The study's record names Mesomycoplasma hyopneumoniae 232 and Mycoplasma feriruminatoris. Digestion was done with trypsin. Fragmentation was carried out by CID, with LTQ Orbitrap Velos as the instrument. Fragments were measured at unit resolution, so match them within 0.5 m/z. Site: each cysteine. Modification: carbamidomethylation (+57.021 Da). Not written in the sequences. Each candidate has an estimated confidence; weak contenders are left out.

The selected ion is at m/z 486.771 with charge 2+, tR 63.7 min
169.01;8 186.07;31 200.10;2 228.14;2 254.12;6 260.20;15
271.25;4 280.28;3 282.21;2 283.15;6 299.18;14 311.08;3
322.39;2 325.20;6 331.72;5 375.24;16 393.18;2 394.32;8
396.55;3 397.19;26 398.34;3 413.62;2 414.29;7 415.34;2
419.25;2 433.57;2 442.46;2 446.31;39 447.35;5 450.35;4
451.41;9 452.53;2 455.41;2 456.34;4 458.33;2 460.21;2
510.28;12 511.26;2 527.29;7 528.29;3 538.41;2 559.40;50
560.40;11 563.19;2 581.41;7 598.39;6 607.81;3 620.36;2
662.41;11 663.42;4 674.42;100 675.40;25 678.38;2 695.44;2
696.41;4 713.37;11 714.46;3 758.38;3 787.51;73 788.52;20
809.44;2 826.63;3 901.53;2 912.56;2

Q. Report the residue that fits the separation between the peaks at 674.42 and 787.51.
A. The peaks are 113.09 apart, matching leucine or isoleucine (L/I) with residue mass 113.08.

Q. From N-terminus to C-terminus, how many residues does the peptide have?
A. Length: 9 residues.

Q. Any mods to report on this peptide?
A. No modifications to list.

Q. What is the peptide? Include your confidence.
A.
* ANIDLADLK [confident, 99%]

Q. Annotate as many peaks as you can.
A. 169.01 -> b2-NH3, 186.07 -> b2, 260.20 -> y2, 271.25 -> a3, 280.28 -> y5^2, 282.21 -> b3-NH3, 299.18 -> b3, 375.24 -> y3, 394.32 -> y7^2, 397.19 -> b4-NH3, 398.34 -> b4-NH3 M+1, 414.29 -> b4, 415.34 -> b4 M+1, 446.31 -> y4, 447.35 -> y4 M+1, 451.41 -> y8^2, 510.28 -> b5-NH3, 511.26 -> b5-NH3 M+1, 527.29 -> b5, 528.29 -> b5 M+1, 559.40 -> y5, 560.40 -> y5 M+1, 581.41 -> b6-NH3, 598.39 -> b6, 674.42 -> y6, 675.40 -> y6 M+1, 696.41 -> b7-NH3, 713.37 -> b7, 714.46 -> b7 M+1, 787.51 -> y7, 788.52 -> y7 M+1, 809.44 -> b8-NH3, 901.53 -> y8